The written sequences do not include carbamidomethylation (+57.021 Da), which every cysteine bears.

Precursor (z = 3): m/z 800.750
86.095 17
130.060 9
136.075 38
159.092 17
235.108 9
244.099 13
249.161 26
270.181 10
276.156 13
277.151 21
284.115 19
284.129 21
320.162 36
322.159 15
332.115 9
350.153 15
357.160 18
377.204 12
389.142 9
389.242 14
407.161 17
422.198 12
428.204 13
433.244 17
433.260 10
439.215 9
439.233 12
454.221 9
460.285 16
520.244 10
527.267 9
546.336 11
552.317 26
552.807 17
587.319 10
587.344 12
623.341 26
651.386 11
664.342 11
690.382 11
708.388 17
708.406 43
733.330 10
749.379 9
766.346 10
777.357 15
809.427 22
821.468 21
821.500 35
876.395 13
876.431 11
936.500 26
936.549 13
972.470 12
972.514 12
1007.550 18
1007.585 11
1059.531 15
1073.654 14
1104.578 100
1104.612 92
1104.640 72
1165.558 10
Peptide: GVYIIGSSGFDSIPADLGVIYTR, firm
Modified residues: none
Molecular formula: C110H170N26O34
Theoretical neutral mass: 2399.2373 Da
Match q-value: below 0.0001
Stretches of unproven order: G1-Y3, G6-S7, S8-I13, Y21-R23
Peak assignments: 439.23 [y3] | 552.32 [y4] | 651.39 [y5] | 708.41 [y6] | 821.50 [y7] | 936.50 [y8] | 1007.55 [y9] | 1104.61 [y10] | 552.81 [y10^2] | 320.16 [b3] | 433.24 [b4] | 546.34 [b5] | 690.38 [b7] | 422.20 [y3-17] | 1165.56 [b12-18] | 270.18 [internal LGV] | 407.16 [internal SGFD] | 86.10 [immonium L/I] | 136.08 [immonium Y]

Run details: The sample was taken from Homo sapiens. Cleaved with trypsin. The measurements were made on TripleTOF 5600.